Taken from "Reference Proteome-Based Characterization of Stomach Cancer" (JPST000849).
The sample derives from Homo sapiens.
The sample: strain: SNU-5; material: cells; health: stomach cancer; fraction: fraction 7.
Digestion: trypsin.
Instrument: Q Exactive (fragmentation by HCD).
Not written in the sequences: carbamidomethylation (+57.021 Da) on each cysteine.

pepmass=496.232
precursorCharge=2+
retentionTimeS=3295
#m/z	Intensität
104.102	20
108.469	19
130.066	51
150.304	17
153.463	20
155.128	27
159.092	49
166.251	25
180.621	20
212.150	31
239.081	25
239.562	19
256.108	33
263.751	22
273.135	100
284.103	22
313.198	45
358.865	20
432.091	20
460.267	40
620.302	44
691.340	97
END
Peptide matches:
1) NWACFTGK[+8.0142]	0.99
Theoretical neutral mass: 990.4473 Da | Matched intensity: 59% | Backbone bonds with an ion: 6 of 7 | Protein: Dipeptidyl peptidase 1 (CTSC, P53634) | Organism: Homo sapiens
Peaks accounted for:
155.128 y1
159.092 immonium W
212.150 y2
273.135 a2
284.103 b2-NH3
313.198 y3
460.267 y4
620.302 y5
691.340 y6